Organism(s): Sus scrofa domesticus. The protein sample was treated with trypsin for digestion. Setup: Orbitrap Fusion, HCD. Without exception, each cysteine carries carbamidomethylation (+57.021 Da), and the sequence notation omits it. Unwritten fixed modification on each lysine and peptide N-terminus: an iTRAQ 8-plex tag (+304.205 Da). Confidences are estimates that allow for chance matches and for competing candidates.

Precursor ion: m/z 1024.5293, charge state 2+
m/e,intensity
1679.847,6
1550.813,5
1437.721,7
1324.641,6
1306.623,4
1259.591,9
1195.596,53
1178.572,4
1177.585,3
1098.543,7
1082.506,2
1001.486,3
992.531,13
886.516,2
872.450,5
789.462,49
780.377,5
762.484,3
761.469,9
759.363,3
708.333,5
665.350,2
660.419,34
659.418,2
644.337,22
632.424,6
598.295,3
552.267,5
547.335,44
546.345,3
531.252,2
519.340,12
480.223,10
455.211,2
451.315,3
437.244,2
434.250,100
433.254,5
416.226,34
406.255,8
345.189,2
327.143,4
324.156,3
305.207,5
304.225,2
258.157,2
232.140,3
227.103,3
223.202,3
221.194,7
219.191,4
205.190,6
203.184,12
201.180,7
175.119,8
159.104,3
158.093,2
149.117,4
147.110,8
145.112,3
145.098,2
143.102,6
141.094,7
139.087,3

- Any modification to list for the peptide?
  Yes. The peptide carries the following: oxidation on M14.

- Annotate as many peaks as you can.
  y1	175.12
y4	480.22
y6	708.33
y11	1259.59
b1	434.25
b2	547.34
b3	660.42
b4	789.46
b5	886.52
y1-NH3	158.09
y2-CH4SO	258.16
y3-CH4SO	345.19
y4-CH4SO	416.23
y5-CH4SO	531.25
y6-CH4SO	644.34
y7-CH4SO	759.36
y8-CH4SO	872.45
y9-CH4SO	1001.49
y10-CH4SO	1098.54
y11-CH4SO	1195.60
y12-CH4SO	1324.64
y13-CH4SO	1437.72
b11-H2O	1550.81
a1	406.26
a2	519.34
a3	632.42
a4	761.47
precursor-CH4SO++	992.53
int. EP	227.10
int. EPP	324.16
int. PEID	455.21
int. PPEID	552.27
int. PPEIDL	665.35

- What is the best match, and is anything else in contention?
  EILEPPEIDLDASM(ox)R - 99%

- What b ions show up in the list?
  b1, b2, b3, b4 and b5.

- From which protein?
  Titin (A0A480SN35), residues 13374 to 13388 (shared; other genes: 19).

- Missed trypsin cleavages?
  None.